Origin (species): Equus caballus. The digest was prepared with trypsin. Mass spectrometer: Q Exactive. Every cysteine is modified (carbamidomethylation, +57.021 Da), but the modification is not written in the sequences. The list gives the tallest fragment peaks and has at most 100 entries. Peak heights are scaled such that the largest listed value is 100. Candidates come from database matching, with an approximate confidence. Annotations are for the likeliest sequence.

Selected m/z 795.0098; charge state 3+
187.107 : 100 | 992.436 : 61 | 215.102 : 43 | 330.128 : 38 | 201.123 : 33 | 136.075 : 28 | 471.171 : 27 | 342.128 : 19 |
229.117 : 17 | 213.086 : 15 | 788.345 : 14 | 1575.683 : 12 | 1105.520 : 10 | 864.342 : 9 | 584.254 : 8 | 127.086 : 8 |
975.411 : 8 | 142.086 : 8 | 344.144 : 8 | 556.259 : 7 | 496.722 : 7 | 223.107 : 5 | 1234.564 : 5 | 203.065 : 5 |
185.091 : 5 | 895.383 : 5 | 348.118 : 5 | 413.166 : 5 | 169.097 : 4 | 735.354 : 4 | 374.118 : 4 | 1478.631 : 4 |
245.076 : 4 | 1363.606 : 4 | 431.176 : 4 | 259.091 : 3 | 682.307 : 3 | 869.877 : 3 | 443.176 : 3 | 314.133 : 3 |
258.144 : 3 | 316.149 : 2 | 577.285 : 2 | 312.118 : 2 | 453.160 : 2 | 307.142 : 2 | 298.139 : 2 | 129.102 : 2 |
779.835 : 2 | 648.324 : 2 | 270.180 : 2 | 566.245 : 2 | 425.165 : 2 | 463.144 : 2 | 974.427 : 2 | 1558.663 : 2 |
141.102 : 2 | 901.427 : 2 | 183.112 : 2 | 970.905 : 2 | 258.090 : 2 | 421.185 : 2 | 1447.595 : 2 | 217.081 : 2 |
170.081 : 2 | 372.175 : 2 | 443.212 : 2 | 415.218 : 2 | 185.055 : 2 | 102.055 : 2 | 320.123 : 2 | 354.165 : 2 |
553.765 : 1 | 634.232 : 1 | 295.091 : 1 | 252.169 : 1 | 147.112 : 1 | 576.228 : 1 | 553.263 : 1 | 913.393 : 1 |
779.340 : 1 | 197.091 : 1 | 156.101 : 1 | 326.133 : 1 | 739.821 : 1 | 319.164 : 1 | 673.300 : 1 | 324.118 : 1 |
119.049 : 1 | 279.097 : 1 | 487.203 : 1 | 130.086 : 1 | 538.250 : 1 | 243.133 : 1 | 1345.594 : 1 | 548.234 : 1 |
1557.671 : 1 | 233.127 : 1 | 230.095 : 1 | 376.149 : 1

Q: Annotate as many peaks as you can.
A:
- 147.112: y1 +K
- 307.142: y2 +C
- 421.185: y3 +N
- 577.285: y4 +R
- 648.324: y5 +A
- 735.354: y6 +S
- 895.383: y7 +C
- 992.436: y8 +P
- 496.722: y8(2+)
- 1105.520: y9 +L
- 553.263: y9(2+)
- 1234.564: y10 +E
- 1363.606: y11 +E
- 682.307: y11(2+)
- 1478.631: y12 +D
- 739.821: y12(2+)
- 1575.683: y13 +P
- 788.345: y13(2+)
- 869.877: y14(2+) +Y
- 913.393: y15(2+) +S
- 970.905: y16(2+) +D
- 215.102: b2 +DV
- 330.128: b3 +D
- 443.212: b4 +I
- 129.102: y1-H2O
- 130.086: y1-NH3
- 316.149: y5-NH3(2+)
- 974.427: y8-H2O
- 975.411: y8-NH3
- 1345.594: y11-H2O
- 673.300: y11-H2O(2+)
- 1557.671: y13-H2O
- 1558.663: y13-NH3
- 779.340: y13-H2O(2+)
- 779.835: y13-NH3(2+)
- 197.091: b2-H2O
- 312.118: b3-H2O
- 187.107: a2
- 415.218: a4
- 185.055: int. DS-H2O
- 185.091: int. PD-CO
- 201.123: int. DI-CO
- 203.065: int. DS
- 213.086: int. PD
- 217.081: int. DE-CO
- 229.117: int. DI
- 230.095: int. PC-CO
- 243.133: int. EL
- 245.076: int. DE
- 258.090: int. PC
- 259.091: int. EE
- 324.118: int. PDE-H2O
- 342.128: int. PDE
- 344.144: int. DID
- 354.165: int. EEL-H2O
- 372.175: int. EEL
- 374.118: int. DEE
- 376.149: int. YPD
- 431.176: int. DIDS
- 471.171: int. PDEE
- 487.203: int. DEEL
- 584.254: int. PDEEL
- 102.055: immonium E
- 136.075: immonium Y
- 553.765: y9(2+) iso1

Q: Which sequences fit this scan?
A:
1. DVDIDSYPDEELPCSARNCK 99%

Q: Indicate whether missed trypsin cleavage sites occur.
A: 1 missed: after R17.

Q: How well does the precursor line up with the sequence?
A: The error is -1.2 ppm relative to the theoretical m/z of 795.0107.